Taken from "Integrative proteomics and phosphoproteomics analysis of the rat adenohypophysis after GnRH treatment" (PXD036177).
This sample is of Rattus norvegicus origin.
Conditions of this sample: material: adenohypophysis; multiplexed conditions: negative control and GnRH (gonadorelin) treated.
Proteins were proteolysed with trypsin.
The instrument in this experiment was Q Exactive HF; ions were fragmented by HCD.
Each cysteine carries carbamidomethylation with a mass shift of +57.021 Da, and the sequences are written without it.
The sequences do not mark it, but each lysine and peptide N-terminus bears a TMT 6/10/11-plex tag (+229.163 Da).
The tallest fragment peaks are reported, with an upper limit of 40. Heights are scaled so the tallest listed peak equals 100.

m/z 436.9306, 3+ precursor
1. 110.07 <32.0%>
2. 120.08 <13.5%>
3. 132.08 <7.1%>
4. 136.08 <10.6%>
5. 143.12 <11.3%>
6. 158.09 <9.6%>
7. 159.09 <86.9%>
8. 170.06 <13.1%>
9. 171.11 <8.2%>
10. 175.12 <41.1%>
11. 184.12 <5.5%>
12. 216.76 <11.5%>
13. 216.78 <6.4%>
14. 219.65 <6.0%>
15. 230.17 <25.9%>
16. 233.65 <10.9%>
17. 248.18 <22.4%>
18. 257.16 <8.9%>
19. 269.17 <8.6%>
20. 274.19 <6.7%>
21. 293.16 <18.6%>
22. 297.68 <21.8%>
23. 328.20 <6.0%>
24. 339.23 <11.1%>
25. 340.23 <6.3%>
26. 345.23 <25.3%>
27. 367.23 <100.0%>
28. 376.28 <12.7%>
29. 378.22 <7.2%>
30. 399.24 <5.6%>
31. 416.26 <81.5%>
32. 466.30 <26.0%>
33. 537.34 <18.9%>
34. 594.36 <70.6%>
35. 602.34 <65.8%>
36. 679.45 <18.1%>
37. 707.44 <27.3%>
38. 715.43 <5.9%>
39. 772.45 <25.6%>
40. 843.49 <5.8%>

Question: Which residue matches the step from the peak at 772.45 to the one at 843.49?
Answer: The step is 71.04; alanine (A) has residue mass 71.04 and matches it.

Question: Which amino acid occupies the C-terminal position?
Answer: Arginine, i.e. R.

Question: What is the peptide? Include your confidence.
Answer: HVAGLWAAVR
Conf.: 99%

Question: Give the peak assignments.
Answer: 110.07 is immonium H, 143.12 is int. VA-CO, 158.09 is y1-NH3, 159.09 is immonium W, 171.11 is int. VA, 175.12 is y1, 184.12 is b1++, 230.17 is cleaved tag, 233.65 is b2++, 257.16 is y2-NH3, 269.17 is b3++, 274.19 is y2, 293.16 is y5-NH3++, 297.68 is b4++, 328.20 is y3-NH3, 339.23 is a1, 345.23 is y3, 367.23 is b1, 399.24 is y4-NH3, 416.26 is y4, 466.30 is b2, 537.34 is b3, 594.36 is b4, 602.34 is y5, 679.45 is a5, 707.44 is b5, 715.43 is y6, 772.45 is y7, 843.49 is y8

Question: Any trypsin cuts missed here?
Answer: Zero.

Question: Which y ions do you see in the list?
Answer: y1, y2, y3, y4, y5, y6, y7 and y8.